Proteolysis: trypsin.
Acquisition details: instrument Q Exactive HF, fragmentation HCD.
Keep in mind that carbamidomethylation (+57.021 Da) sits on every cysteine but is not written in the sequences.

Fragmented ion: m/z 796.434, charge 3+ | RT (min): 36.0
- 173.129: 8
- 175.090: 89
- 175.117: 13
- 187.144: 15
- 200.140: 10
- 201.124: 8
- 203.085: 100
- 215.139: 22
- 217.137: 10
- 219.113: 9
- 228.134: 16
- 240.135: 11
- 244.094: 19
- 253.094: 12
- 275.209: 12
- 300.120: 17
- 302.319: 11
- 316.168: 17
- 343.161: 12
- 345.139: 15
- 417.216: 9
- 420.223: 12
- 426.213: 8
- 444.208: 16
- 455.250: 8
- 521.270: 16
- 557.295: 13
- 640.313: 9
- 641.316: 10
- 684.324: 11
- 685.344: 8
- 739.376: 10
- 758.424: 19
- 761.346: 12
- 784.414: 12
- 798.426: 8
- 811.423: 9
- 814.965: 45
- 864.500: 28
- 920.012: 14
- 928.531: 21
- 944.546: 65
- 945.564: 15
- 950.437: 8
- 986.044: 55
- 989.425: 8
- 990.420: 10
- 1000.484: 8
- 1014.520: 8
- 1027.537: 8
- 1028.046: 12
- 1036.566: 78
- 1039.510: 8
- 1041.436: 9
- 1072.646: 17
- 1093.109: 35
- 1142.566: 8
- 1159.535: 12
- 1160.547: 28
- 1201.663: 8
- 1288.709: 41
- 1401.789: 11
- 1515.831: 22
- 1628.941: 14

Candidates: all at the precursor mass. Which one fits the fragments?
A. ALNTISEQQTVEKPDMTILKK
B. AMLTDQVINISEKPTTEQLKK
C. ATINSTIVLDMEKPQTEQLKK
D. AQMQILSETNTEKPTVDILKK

B, which is AMLTDQVINISEKPTTEQLKK. Matched b and y ion counts: 1 for A, 18 for B, 1 for C and 1 for D.

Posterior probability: 99%
Matched peaks: 275.209 [y2+] | 944.546 [y8+] | 1072.646 [y9+] | 1201.663 [y10+] | 1288.709 [y11+] | 1401.789 [y12+] | 1515.831 [y13+] | 758.424 [y13++] | 1628.941 [y14+] | 814.965 [y14++] | 864.500 [y15++] | 928.531 [y16++] | 986.044 [y17++] | 1036.566 [y18++] | 1093.109 [y19++] | 203.085 [b2+] | 316.168 [b3+] | 417.216 [b4+] | 920.012 [y16-NH3++] | 1028.046 [y18-NH3++] | 175.090 [a2+] | 173.129 [internal IS-CO] | 187.144 [internal LT-CO] | 200.140 [internal QV-CO] | 201.124 [internal IS] | 215.139 [internal LT] | 228.134 [internal QV] | 244.094 [internal DQ] | 343.161 [internal DQV] | 345.139 [internal TDQ] | 444.208 [internal TDQV]